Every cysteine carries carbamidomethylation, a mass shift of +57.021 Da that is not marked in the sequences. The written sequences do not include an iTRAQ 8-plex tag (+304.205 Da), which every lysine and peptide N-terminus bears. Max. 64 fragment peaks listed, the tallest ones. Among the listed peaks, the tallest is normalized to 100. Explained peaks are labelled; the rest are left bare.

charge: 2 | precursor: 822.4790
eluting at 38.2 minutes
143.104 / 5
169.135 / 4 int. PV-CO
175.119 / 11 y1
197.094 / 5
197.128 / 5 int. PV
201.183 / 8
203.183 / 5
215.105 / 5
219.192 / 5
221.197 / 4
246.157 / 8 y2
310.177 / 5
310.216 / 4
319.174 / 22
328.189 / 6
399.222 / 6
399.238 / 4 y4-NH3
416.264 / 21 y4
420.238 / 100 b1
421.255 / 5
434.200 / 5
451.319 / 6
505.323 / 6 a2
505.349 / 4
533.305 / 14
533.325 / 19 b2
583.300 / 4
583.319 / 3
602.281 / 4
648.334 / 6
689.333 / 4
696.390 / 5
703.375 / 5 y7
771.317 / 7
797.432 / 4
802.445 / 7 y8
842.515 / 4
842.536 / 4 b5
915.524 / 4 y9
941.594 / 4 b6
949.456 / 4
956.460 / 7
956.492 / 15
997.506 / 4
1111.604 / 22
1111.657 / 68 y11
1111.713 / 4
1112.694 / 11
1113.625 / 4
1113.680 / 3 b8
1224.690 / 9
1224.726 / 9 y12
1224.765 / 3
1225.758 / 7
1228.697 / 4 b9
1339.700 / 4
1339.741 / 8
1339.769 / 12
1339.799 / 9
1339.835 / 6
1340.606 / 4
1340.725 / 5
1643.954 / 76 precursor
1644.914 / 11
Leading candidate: DIPVLVATDVAAR [99%]
PTMs: only the fixed ones | Chemical formula: C66[13C]7H126N19[15N]O22 | Theoretical neutral mass: 1642.9561 Da | Intensity explained: 55% | Species: Felis catus | Residues the ladder does not order: P3-V4, A7-T8, V10-A11

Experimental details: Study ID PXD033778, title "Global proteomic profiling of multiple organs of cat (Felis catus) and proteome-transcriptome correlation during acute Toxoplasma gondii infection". The sample was prepared from Felis catus. The sample: time: 7 days post-infection. The enzyme used for digestion was trypsin. MS instrument: TripleTOF 5600.